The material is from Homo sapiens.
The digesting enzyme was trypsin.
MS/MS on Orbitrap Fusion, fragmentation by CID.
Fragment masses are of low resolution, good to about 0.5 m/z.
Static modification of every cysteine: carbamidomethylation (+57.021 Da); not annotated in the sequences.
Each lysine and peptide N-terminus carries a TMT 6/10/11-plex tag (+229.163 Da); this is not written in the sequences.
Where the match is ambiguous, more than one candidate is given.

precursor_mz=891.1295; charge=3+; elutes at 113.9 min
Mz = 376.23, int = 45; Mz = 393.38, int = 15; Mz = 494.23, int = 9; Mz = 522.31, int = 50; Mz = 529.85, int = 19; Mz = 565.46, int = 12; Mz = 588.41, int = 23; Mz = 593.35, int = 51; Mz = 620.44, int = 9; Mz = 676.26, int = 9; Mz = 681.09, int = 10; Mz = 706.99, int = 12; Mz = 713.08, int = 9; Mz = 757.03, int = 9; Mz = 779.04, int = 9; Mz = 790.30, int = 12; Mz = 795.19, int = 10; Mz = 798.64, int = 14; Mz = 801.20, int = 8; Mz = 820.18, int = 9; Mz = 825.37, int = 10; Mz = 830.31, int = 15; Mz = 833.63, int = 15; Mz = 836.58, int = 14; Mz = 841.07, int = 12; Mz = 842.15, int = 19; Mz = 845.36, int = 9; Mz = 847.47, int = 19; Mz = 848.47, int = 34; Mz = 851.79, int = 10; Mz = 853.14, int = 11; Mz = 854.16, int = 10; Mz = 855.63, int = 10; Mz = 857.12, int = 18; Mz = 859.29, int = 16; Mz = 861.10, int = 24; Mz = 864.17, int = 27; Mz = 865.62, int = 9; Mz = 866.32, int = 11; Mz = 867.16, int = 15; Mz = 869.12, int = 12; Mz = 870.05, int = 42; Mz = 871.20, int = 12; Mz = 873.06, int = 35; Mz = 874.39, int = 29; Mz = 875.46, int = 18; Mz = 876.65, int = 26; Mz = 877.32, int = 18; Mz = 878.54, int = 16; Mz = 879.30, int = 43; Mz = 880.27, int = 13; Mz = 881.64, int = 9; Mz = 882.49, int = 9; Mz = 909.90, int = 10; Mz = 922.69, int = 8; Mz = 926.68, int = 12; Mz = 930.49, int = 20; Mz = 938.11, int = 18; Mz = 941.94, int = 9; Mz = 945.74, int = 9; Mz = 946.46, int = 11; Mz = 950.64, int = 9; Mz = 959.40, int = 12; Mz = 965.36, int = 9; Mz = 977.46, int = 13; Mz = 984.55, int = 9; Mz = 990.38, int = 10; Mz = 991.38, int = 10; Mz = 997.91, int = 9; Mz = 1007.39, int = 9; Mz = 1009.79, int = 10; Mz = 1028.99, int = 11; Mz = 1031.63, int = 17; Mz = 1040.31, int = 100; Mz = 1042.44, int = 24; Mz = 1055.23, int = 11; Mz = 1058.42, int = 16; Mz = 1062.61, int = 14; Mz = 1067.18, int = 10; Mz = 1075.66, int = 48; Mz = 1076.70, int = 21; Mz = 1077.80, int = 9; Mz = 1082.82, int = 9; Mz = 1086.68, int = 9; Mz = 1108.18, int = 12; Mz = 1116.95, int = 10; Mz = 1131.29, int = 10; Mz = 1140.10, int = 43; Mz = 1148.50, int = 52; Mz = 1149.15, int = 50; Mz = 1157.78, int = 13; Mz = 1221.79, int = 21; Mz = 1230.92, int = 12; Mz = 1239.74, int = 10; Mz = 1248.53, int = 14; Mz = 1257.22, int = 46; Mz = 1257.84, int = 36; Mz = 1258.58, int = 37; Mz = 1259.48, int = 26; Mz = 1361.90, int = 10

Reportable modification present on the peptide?
None to report.

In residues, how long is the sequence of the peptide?
Residue count: 18.

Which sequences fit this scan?
YEAPWTVYAMNWSVRPDK (confident, 99%)

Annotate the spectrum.
376.23: y_1 +K
588.41: y_3 +PD
930.49: y_6 +SVR
1361.90: y_9 +MNW
798.64: y_11(2+) +YA
1040.31: y_15(2+)
1075.66: y_16(2+) +A
1140.10: y_17(2+) +E
393.38: b_1 +Y
522.31: b_2 +E
593.35: b_3 +A
977.46: b_6 +PWT
1239.74: b_8 +VY
1148.50: b_17(2+)
494.23: a_2

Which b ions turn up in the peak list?
b1, b2, b3, b6, b8 and b17.

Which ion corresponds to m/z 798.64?
The signal at m/z 798.64 is annotated y_11(2+): the last 11 residues (YAMNWSVRPDK), charge 2+.

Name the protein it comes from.
DDB1- and CUL4-associated factor 7 (DCAF7, P61962), residues 13 to 30.

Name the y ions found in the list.
y1, y3, y6, y9, y11, y15, y16 and y17.